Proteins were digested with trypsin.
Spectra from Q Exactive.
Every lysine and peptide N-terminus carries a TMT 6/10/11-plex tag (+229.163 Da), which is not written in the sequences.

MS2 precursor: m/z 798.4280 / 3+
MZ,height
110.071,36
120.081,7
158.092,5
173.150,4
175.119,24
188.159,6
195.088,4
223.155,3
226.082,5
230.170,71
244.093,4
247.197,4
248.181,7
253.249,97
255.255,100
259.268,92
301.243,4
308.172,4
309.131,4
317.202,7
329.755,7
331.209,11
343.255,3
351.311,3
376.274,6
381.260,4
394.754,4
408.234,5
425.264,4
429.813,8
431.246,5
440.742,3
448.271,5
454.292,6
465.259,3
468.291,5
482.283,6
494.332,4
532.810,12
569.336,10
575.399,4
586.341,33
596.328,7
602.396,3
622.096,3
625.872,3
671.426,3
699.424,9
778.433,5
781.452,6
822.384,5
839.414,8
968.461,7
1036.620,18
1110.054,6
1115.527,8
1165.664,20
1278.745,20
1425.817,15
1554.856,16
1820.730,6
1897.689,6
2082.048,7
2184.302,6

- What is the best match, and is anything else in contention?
  SNKFQ[Deamidated]TLFENENGHIR 99%

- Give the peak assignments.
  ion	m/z
Imm-H	110.07
Imm-F	120.08
y1-NH3	158.09
y1	175.12
whole tag	230.17
int GHI	308.17
int NGH	309.13
b1	317.20
b3 2+	394.75
y3-NH3	408.23
y3	425.26
b2	431.25
y4-NH3	465.26
b4 2+	468.29
y4	482.28
b5 2+	532.81
y5	596.33
y7-NH3	822.38
y7	839.41
y8	968.46
y9	1115.53
b6	1165.66
b7	1278.75
b8	1425.82
b9	1554.86

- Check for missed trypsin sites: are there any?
  1, on the C-terminal side of K3.

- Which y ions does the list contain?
  y1, y3, y4, y5, y7, y8 and y9.